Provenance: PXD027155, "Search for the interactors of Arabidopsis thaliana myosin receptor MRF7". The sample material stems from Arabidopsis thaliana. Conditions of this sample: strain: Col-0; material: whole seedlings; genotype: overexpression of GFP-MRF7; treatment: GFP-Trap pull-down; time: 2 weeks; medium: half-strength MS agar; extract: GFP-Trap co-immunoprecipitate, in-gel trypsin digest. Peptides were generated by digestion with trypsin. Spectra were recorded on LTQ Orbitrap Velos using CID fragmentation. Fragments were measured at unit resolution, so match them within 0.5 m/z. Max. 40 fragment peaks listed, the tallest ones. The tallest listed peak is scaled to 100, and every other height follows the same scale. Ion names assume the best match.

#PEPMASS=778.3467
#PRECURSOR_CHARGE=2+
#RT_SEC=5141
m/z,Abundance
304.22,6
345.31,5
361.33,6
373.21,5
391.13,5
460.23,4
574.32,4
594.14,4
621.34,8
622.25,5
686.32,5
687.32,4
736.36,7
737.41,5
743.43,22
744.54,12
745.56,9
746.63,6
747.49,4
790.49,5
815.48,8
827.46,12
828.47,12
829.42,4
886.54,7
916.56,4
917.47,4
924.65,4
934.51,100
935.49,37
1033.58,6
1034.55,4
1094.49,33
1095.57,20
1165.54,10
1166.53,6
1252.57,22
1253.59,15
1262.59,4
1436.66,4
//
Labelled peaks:
ion	m/z
y3	361.33
y5	621.34
y6	736.36
y8	934.51
y9	1094.49
y10	1165.54
y11	1252.57
b2	304.22
b3	391.13
b5	622.25
y8-H2O	916.56
y8-NH3	917.47
y10-H2O 2+	574.32
b3-H2O	373.21
a5	594.14
y8 isotope	935.49
y9 isotope	1095.57
y10 isotope	1166.53
y11 isotope	1253.59
Leading candidate: C[Propionamide]ESAC[Carbamidomethyl]PTDFLSVR
Certainty: 0.75
Precursor neutral mass: 1554.679 Da